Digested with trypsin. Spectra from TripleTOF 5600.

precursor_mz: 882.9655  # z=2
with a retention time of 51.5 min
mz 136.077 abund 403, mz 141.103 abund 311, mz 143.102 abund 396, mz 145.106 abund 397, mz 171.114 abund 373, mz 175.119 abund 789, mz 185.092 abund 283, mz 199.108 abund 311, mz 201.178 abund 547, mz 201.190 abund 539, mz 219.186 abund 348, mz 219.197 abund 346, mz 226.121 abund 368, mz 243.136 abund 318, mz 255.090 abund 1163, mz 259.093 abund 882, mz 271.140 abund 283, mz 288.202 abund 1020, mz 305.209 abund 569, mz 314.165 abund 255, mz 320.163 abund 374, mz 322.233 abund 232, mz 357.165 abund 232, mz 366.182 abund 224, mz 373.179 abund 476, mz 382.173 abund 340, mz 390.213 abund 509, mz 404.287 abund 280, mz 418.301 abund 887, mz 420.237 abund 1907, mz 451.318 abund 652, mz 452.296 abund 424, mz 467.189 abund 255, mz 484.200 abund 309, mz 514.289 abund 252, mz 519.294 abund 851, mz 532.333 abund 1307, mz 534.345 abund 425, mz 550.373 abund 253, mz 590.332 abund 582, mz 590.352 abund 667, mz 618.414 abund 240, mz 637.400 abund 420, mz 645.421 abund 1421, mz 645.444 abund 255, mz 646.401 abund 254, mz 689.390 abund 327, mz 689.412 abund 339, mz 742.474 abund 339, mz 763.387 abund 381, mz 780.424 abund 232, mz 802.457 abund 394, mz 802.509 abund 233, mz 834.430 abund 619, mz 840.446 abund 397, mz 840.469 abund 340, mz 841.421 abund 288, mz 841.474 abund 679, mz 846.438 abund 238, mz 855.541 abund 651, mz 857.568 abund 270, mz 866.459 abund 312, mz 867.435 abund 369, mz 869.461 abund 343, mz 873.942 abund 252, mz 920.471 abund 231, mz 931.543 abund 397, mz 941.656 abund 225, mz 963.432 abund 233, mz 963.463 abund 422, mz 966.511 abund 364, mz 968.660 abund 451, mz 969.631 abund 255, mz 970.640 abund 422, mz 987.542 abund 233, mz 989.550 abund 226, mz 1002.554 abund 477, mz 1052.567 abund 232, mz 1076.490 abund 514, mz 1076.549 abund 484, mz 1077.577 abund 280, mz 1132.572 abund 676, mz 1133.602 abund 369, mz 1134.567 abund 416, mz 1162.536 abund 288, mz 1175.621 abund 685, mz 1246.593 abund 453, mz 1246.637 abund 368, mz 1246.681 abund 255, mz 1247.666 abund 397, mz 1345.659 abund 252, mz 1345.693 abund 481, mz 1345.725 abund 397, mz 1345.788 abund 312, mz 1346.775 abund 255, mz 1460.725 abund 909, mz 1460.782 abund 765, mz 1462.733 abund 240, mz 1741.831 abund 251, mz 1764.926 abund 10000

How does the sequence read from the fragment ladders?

The uncharged mass of the precursor at m/z 882.9655 (2+) is 1763.916 Da.

y ladder as read from the C-terminus, with water plus a proton (19.018) as the base:
y1 175.119: +156.101 = R
y? 390.213: +215.094 = possibly N + T, or Q + S
y? 763.387: +373.174 = a gap (residues unknown)
y? 834.430: +71.043 = A
y? 963.463: +129.033 = E
y? 1076.549: +113.086 = L/I
y? 1175.621: +99.072 = V
y? 1345.725: +170.104 = possibly A + V, or G + L/I
Mass difference, last y ion to MH+: 419.20 = D with the terminal +304.21

b series (read from the N-terminus; start 1.007, a proton):
b1 420.237: +419.230 = D with the terminal +304.21
b3 590.352: +170.115 = possibly A + V, or G + L/I
b4 689.412: +99.060 = V
b5 802.509: +113.097 = L/I
b6 931.543: +129.034 = E
b8 1133.602: +202.059 = possibly A + M, or D + S
b9 1246.681: +113.079 = L/I

From b 1133.602, y 763.387 and the neutral mass: 131.06 = M
From b 1246.681, y 390.213 and the neutral mass: 129.04 = E

Combined: [iTRAQ8plex]-D[gap 170.115]VLEAMLE[gap 215.094]R. These steps give only the mass of each gap. Read L as L or I.

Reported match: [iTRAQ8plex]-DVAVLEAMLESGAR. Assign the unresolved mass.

170.115 Da is VA, whose residues add up to 170.106.
215.094 Da is SGA, whose residues add up to 215.091.
Peptide mass: 1763.939 Da (calculated).

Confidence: 0.99
Fragment assignments: 175.119: y1 | 390.213: y4 | 763.387: y7 | 834.430: y8 | 963.463: y9 | 1076.549: y10 | 1175.621: y11 | 1246.637: y12 | 1345.725: y13 | 420.237: b1 | 590.352: b3 | 689.412: b4 | 802.509: b5 | 931.543: b6 | 1133.602: b8 | 1246.681: b9 | 373.179: y4-NH3